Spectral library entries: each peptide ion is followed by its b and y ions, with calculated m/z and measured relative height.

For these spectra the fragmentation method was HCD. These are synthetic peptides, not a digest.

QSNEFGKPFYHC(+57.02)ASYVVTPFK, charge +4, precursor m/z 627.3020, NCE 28
147.113 22 y1
216.098 8 b2
246.644 6 y4²⁺
294.181 16 y2
391.234 100 y3
492.282 67 y4
572.613 8 y14³⁺
586.294 6 y10²⁺
591.350 72 y5
615.312 5 y15³⁺
634.319 10 y16³⁺
654.824 11 y11²⁺
683.341 16 y17³⁺
690.419 34 y6
736.356 8 y12²⁺
764.370 11 y19³⁺
791.368 4 b7
793.381 28 y20³⁺
853.482 20 y7
858.416 67 y14²⁺
908.891 5 b15²⁺
940.514 38 y8
958.425 7 b16²⁺
1011.551 17 y9
1024.509 6 y17²⁺
1171.582 8 y10

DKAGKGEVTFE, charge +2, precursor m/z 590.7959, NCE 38
148.060 75 y1
244.129 28 b2
295.129 100 y2
315.166 24 b3
343.677 3 b7²⁺
372.188 17 b4
393.211 4 b8²⁺
396.177 5 y3
443.735 4 b9²⁺
495.245 3 y4
500.283 19 b5
517.269 1 b10²⁺
557.304 6 b6
686.347 23 b7
785.415 15 b8
809.404 2 y7
866.425 6 y8
886.463 22 b9
937.463 11 y9
1033.531 3 b10

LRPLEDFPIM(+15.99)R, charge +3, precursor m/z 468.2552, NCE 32
175.119 15 y1
266.649 43 y4²⁺
270.192 12 b2
305.190 3 b5²⁺
322.154 7 y2
340.183 6 y5²⁺
362.703 3 b6²⁺
367.245 1 b3
435.238 20 y3
436.237 6 b7²⁺
480.329 11 b4
532.291 57 y4
609.372 11 b5
645.337 3 y10²⁺
679.360 4 y5
724.399 100 b6
794.387 2 y6
871.467 10 b7

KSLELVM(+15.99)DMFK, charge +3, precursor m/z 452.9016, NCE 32
147.113 56 y1
216.134 9 b2
294.181 56 y2
329.218 18 b3
393.680 5 y6²⁺
425.222 19 y3
458.261 50 b4
540.249 43 y4
571.345 100 b5
670.413 23 b6
687.284 88 y5
786.352 15 y6

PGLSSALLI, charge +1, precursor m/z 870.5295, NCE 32
155.081 43 b2
245.186 9 y2
268.166 58 b3
355.198 57 b4
442.230 23 b5
513.267 86 b6
626.351 100 b7
739.435 31 b8

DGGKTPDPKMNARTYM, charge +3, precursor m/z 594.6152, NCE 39
150.058 8 y1
173.056 6 b2
230.077 2 b3
313.122 3 y2
358.172 22 b4
459.220 44 b5
507.747 21 y8²⁺
556.273 43 b6
556.273 43 y9²⁺
570.270 5 y4
571.269 1 b11²⁺
641.308 10 y5
662.313 2 y11²⁺
671.299 22 b7
712.837 3 y12²⁺
755.350 46 y6
886.391 100 y7
1014.486 21 y8
1111.539 8 y9

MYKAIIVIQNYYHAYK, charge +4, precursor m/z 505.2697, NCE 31
147.113 30 y1
295.111 5 b2
310.176 25 y2
341.171 3 y5²⁺
381.213 32 y3
400.533 3 y9³⁺
422.703 5 y6²⁺
423.206 14 b3
479.725 12 y7²⁺
494.243 38 b4
518.272 45 y4
543.754 35 y8²⁺
600.296 52 y9²⁺
607.327 100 b5
649.830 21 y10²⁺
681.336 46 y5
720.411 74 b6
819.480 36 b7
844.399 37 y6
958.442 89 y7
1086.500 35 y8
1199.584 5 y9